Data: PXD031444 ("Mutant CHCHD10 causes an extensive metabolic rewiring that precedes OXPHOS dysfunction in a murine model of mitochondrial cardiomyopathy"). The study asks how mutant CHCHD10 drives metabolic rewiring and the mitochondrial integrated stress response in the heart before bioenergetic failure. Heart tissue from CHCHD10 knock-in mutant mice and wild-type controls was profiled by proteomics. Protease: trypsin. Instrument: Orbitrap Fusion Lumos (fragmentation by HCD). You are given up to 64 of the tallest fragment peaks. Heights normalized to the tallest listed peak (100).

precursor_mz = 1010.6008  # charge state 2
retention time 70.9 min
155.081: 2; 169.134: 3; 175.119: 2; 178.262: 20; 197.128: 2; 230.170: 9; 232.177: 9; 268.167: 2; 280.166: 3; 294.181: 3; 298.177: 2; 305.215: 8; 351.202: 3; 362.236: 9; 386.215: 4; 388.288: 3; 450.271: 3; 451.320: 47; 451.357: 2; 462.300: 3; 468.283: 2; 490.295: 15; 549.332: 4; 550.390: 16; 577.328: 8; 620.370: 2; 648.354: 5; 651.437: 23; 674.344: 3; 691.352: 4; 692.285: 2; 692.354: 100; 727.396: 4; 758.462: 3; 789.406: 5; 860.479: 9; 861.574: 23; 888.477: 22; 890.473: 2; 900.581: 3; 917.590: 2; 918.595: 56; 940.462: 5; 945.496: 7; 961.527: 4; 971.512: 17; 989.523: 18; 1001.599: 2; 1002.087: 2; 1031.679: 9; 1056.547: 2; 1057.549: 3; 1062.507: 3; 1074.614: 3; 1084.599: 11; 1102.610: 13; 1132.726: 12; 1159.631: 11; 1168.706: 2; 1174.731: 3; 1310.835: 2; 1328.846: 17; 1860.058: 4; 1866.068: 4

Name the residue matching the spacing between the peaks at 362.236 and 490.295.
With a residue mass of 128.059, glutamine (Q) matches the gap of 128.059.

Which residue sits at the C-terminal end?
Lysine (K).

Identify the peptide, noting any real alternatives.
(tmtpro)-GQSDPVTIGPLTVK(tmtpro), 99%

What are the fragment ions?
y1 (451.320); y2 (550.390); y3 (651.437); y5 (861.574); y6 (918.595); y7 (1031.679); y8 (1132.726); y10 (1328.846); b1 (362.236); b2 (490.295); b3 (577.328); b4 (692.354); b5 (789.406); b6 (888.477); b7 (989.523); b8 (1102.610); b9 (1159.631); y6-H2O (900.581); y10-H2O (1310.835); b4-H2O (674.344); b7-H2O (971.512); b8-H2O (1084.599); a2 (462.300); a3 (549.332); a6 (860.479); a7 (961.527); a8 (1074.614); precursor-H2O++ (1001.599); precursor-NH3++ (1002.087); internal-GP (155.081); internal-PV-CO (169.134); internal-PV (197.128); internal-IGP (268.167); internal-PVT-H2O (280.166); internal-PVT (298.177); internal-PVTIG (468.283); tag ion (305.215)

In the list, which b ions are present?
b1, b2, b3, b4, b5, b6, b7, b8 and b9.

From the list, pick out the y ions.
y1, y2, y3, y5, y6, y7, y8 and y10.